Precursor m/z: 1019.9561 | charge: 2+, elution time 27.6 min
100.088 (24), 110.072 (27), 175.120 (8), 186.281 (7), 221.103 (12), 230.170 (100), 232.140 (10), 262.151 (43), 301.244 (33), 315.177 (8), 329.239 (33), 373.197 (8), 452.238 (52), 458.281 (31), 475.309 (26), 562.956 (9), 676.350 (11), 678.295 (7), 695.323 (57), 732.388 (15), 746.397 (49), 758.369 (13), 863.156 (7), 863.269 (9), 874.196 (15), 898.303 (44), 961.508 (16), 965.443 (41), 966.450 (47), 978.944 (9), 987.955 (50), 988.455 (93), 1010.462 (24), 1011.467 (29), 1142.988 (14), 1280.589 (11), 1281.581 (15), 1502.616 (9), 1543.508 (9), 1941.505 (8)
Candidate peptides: {"[TMT6plex]-VEW[Dioxidation]SSDTVDNEHM[Oxidation]GR": "strong, 85%"}
Theoretical neutral mass: 2037.8901 Da | Precursor error: +3.7 ppm | From protein: E3 ubiquitin-protein ligase PPP1R11 (Ppp1r11, Q8K1L5) | Species: Mus musculus | Order not shown by the fragments: S4-D6, T7-D9, N10-M13
Peaks accounted for: 175.120 y1, 232.140 y2, 329.239 b1, 458.281 b2, 676.350 b3, 965.443 b6, 1280.589 b9, 315.177 y3-CH4SO, 452.238 y4-CH4SO, 695.323 y6-CH4SO, 1010.462 y9-CH4SO, 301.244 a1, 987.955 prec-CH4SO^2, 110.072 imm. H, 230.170 cleaved tag, 966.450 b6+i, 988.455 prec-CH4SO^2+i, 1011.467 y9-CH4SO+i

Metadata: Sample origin: Mus musculus. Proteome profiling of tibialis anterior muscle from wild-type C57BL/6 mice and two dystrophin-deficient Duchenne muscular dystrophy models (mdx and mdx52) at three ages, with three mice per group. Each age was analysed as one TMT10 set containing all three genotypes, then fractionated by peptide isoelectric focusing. The protein sample was treated with trypsin for digestion. Fragmentation was carried out by HCD, with Q Exactive as the instrument.